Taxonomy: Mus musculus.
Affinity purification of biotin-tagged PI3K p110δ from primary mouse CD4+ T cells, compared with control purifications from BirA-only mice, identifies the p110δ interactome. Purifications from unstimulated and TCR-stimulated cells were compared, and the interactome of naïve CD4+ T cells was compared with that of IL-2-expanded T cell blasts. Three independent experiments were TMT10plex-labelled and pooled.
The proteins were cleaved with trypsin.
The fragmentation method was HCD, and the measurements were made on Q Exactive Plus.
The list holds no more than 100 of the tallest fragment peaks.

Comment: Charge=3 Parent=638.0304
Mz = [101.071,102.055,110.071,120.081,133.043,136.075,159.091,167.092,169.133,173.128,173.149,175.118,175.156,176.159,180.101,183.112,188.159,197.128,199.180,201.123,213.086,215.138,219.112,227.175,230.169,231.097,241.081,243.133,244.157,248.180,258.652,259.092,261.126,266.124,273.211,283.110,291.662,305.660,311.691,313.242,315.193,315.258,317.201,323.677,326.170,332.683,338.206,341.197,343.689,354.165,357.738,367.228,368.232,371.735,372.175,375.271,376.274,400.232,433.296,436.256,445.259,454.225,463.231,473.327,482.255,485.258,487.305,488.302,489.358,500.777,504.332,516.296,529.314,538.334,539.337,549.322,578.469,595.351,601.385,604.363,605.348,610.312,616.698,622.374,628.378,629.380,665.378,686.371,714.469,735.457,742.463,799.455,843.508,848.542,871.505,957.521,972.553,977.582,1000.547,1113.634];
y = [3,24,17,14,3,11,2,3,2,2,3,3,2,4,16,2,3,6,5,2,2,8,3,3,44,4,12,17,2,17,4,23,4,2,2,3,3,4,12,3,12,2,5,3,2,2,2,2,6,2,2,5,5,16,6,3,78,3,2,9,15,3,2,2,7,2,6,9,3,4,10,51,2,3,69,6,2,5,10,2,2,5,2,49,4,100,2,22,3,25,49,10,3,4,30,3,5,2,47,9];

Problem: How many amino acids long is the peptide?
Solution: 12 residues.

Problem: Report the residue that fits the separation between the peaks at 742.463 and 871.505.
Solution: That is a gap of 129.042, so it matches glutamate (E) (residue mass 129.043).

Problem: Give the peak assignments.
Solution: imm. Q (101.071); imm. E (102.055); imm. Y (136.075); LI-CO internal (199.180); IE-CO internal (215.138); LI internal (227.175); cleaved tag (230.169); EE-CO internal (231.097); EE-H2O internal (241.081); IE internal (243.133); EE internal (259.092); LM[Oxidation] internal (261.126); y3-CH4SO 2+ (311.691); b1 (317.201); y3 2+ (343.689); IEE-H2O internal (354.165); y4-CH4SO 2+ (368.232); IEE internal (372.175); y1 (376.274); y4 2+ (400.232); b2 (445.259); LIEE internal (485.258); a3 (488.302); b3 (516.296); y2 (539.337); a4 (601.385); precursor-CH4SO 3+ (616.698); y3-CH4SO (622.374); b4 (629.380); y3 (686.371); a5 (714.469); y4-CH4SO (735.457); b5 (742.463); y4 (799.455); a6 (843.508); y5-CH4SO (848.542); b6 (871.505); a7 (972.553); y6-CH4SO (977.582); b7 (1000.547); b8 (1113.634)

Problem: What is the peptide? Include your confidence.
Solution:
  [TMT6plex]-SQALIEELLM[Oxidation]YK[TMT6plex] (confident, 99%)

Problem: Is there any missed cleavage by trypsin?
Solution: No missed cleavages.

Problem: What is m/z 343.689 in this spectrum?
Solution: The ion observed at m/z 343.689 is y3 2+. It represents the last 3 residues (MYK), charge 2+.